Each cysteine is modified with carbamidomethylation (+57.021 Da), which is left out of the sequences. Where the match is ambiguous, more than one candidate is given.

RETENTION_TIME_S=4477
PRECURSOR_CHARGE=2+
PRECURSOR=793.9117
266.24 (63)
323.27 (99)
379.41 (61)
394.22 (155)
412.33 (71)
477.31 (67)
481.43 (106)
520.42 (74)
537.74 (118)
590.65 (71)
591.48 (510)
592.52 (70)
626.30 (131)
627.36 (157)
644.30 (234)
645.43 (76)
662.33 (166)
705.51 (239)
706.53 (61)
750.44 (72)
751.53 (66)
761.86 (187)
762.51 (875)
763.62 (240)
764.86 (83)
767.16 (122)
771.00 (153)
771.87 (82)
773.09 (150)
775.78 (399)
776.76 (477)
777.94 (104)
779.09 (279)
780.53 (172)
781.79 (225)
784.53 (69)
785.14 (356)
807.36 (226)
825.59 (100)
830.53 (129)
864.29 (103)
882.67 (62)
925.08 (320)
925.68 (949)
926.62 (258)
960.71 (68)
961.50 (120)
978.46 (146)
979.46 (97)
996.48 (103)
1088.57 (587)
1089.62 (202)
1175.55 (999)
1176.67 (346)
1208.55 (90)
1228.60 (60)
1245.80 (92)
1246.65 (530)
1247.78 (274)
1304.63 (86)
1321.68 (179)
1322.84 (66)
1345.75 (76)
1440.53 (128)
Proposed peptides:
- GPSVASYYGNPDILK[Label:13C(6)] | 0.99
Modified residues: a heavy SILAC label on K15 | Formula: C66[13C]6H109N17O23 | Calculated mass: 1585.8084 Da | Cleavages seen: 10 of 14 | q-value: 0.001 | Protein match: Small ribosomal subunit protein mS33 (RSM27, P53305) | Order not fixed by the main ion series: G1-S3, P11-D12, L14-K15
Peak assignments:
ion	m/z
y2	266.24
y3	379.41
y5	591.48
y6	705.51
y7	762.51
y8	925.68
y9	1088.57
y10	1175.55
y11	1246.65
y12	1345.75
b5	412.33
b7	662.33
b10	996.48
b12	1208.55
b13	1321.68
y4-NH3	477.31
y11-H2O	1228.60
b4-H2O	323.27
b5-H2O	394.22
b7-H2O	644.30
b8-H2O	807.36
b10-H2O	978.46
b13-NH3	1304.63
precursor-H2O++	785.14
y5 isotope	592.52
b7-H2O isotope	645.43
y6 isotope	706.53
y7 isotope	763.62
y8 isotope	926.62
y9 isotope	1089.62
y10 isotope	1176.67
y11 isotope	1247.78
b13 isotope	1322.84

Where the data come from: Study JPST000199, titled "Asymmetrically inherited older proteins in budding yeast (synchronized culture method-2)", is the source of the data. In terms of species, the sample is from Saccharomyces cerevisiae. Sample details: run type: fraction series; material: mother cells; time: one synchronized cell cycle from virgin G1 cells; fraction: 12. Digestion of the proteins employed trypsin. Run on LTQ Orbitrap. Fragment tolerance: 0.5 m/z.